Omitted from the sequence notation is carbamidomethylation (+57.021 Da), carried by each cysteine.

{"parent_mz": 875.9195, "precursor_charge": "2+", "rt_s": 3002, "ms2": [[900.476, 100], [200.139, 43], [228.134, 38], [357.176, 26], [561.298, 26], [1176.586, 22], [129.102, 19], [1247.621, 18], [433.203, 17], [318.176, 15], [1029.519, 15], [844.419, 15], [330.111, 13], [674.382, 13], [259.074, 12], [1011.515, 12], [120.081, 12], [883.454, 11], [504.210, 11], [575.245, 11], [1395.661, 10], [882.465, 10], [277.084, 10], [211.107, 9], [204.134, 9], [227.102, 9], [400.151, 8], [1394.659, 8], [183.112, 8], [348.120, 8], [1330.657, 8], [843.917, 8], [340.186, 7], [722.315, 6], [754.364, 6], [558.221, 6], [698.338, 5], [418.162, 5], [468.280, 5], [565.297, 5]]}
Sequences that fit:
* NLEM[Oxidation]AFEPEIKDNGK, probability 99%
PTMs: oxidation on M4
Chemical formula: C75H119N19O27S
Mass error: +0.1 ppm
Bonds covered: 11 of 14
Precursor neutral mass: 1749.824 Da
Assignments: 120.081 -> imm. F | 129.102 -> y1-H2O | 200.139 -> a2 | 204.134 -> y2 | 211.107 -> b2-NH3 | 227.102 -> internal EP | 228.134 -> b2 | 259.074 -> internal EM[Oxidation]-H2O | 277.084 -> internal EM[Oxidation] | 318.176 -> y3 | 330.111 -> internal EM[Oxidation]A-H2O | 340.186 -> internal PEI | 348.120 -> internal EM[Oxidation]A | 357.176 -> b3 | 433.203 -> y4 | 468.280 -> internal PEIK | 504.210 -> b4 | 558.221 -> b5-NH3 | 561.298 -> y5 | 575.245 -> b5 | 674.382 -> y6 | 722.315 -> b6 | 843.917 -> precursor-CH4SO++ | 844.419 -> precursor-CH4SO++ isotope | 882.465 -> y8-H2O | 883.454 -> y8-NH3 | 900.476 -> y8 | 1011.515 -> y9-H2O | 1029.519 -> y9 | 1176.586 -> y10 | 1247.621 -> y11 | 1330.657 -> y12-CH4SO | 1394.659 -> y12 | 1395.661 -> y12 isotope

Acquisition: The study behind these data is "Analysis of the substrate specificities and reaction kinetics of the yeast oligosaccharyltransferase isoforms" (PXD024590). The specimen is from Saccharomyces cerevisiae. Recorded for this sample: strain: BY4742 derivative; material: purified oligosaccharyltransferase complex; genotype: OST3 complex only (ost6 deletion, OST3 overexpression, OST4-1D4 tag); extract: tryptic peptides, EndoH deglycosylated. The digest was prepared with trypsin. Fragmentation was carried out by HCD, with Q Exactive as the instrument.